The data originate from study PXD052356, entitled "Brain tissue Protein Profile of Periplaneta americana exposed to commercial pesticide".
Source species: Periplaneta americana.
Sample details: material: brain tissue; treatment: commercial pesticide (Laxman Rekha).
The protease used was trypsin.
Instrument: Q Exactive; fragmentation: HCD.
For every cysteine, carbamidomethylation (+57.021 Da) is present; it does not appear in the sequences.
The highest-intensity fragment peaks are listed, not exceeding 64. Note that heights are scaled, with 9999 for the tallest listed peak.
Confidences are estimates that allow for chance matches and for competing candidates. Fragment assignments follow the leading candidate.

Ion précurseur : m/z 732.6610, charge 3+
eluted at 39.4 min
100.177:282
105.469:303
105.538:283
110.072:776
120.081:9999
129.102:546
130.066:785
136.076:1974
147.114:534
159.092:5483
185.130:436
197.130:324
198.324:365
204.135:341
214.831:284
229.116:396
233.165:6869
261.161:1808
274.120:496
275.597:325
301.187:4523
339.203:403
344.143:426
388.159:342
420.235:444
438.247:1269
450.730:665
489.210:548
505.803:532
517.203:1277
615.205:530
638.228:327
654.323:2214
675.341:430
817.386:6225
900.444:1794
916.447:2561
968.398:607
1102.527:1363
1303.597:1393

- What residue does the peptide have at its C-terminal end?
  The residue is lysine (K).

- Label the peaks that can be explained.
  147.114 y1 +K | 204.135 y2 +G | 301.187 y3 +P | 438.247 y4 +H | 654.323 y6 +SE | 817.386 y7 +Y | 916.447 y8 +V | 1102.527 y9 +W | 1303.597 y11 +SN | 968.398 y16++ | 261.161 b2 +FL | 129.102 y1-H2O | 420.235 y4-H2O | 233.165 a2 | 274.120 internal SW | 344.143 internal LDD | 388.159 internal SNW | 517.203 internal WESN | 110.072 imm(H) | 120.081 imm(F) | 136.076 imm(Y) | 159.092 imm(W)

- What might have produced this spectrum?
  FLDDSWESNWVYSEHPGK, very strong, 99%

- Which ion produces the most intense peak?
  mz=120.081; ion=imm(F); description=the immonium ion of phenylalanine

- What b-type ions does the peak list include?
  b2.